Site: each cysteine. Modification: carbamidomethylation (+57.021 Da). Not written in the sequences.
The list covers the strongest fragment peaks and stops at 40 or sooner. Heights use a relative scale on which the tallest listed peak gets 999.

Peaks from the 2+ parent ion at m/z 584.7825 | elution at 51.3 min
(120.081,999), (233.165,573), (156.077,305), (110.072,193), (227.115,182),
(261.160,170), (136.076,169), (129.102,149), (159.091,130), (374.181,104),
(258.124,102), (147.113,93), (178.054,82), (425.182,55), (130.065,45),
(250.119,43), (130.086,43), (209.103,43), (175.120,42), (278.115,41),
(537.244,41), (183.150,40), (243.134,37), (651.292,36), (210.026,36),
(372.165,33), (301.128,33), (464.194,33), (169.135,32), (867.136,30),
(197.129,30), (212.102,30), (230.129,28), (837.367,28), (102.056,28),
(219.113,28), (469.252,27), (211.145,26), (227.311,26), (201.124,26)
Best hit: FLAWNYFAH
Assignment confidence: 99%
PTMs: none; Elemental formula: C60H73N13O12; Precursor mass error: +0.2 ppm; Source protein: Uncharacterized protein C6orf136 (C6orf136, Q5SQH8); Protein positions: 202-210; Precursor neutral mass: 1167.550 Da
Peak assignments: 156.077 = y1; 227.115 = y2; 374.181 = y3; 537.244 = y4; 651.292 = y5; 837.367 = y6; 261.160 = b2; 209.103 = y2-H2O; 233.165 = a2; 219.113 = int FA; 230.129 = int AW-CO; 250.119 = int NY-CO; 258.124 = int AW; 278.115 = int NY; 301.128 = int WN; 372.165 = int AWN; 425.182 = int NYF; 464.194 = int WNY; 110.072 = imm(H); 120.081 = imm(F); 136.076 = imm(Y); 159.091 = imm(W)

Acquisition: Sample species: Homo sapiens. Experimental condition: material: ejaculated spermatozoa. The fragmentation method was HCD.